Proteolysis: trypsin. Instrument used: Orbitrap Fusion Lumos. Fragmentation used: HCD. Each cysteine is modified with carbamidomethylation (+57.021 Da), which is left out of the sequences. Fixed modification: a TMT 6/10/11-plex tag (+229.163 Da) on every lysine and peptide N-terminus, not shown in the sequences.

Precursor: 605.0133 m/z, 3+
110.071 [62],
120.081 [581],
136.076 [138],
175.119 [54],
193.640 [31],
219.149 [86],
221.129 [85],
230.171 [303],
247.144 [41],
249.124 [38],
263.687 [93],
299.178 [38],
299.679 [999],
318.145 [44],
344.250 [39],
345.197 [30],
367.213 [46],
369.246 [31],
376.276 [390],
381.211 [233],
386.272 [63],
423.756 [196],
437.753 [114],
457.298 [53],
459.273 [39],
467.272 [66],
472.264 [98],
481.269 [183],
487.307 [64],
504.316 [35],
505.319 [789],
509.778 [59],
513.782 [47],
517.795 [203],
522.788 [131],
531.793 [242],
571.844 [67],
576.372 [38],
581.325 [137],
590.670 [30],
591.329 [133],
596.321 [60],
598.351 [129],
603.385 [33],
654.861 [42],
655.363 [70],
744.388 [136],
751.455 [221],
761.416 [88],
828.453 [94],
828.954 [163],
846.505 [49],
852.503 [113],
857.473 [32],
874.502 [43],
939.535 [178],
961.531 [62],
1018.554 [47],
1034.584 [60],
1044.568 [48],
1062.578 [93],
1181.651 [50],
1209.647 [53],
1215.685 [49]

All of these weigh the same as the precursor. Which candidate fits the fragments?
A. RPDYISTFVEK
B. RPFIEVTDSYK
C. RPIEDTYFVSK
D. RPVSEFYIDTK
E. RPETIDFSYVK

Choice A (RPDYISTFVEK). In terms of matched b and y ions, the counts are 20 for A, 3 for B, 3 for C, 3 for D and 3 for E.

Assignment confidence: 99%
Marked peaks: 120.081 -> immonium F, 136.076 -> immonium Y, 193.640 -> b(1) 2+, 219.149 -> int. FV-CO, 221.129 -> int. TF-CO, 230.171 -> cleaved tag, 247.144 -> int. FV, 249.124 -> int. TF, 299.679 -> b(3) 2+, 376.276 -> y(1), 381.211 -> b(4) 2+, 386.272 -> b(1), 437.753 -> b(5) 2+, 472.264 -> b(6)-H2O 2+, 481.269 -> b(6) 2+, 487.307 -> y(2)-H2O, 505.319 -> y(2), 522.788 -> b(7)-H2O 2+, 531.793 -> b(7) 2+, 581.325 -> b(3)-NH3, 596.321 -> b(8)-H2O 2+, 598.351 -> b(3), 654.861 -> b(9) 2+, 744.388 -> b(4)-NH3, 751.455 -> y(4), 761.416 -> b(4), 846.505 -> a(5), 852.503 -> y(5), 857.473 -> b(5)-NH3, 874.502 -> b(5), 939.535 -> y(6), 961.531 -> b(6), 1034.584 -> a(7), 1044.568 -> b(7)-H2O, 1062.578 -> b(7), 1181.651 -> a(8), 1209.647 -> b(8), 1215.685 -> y(8)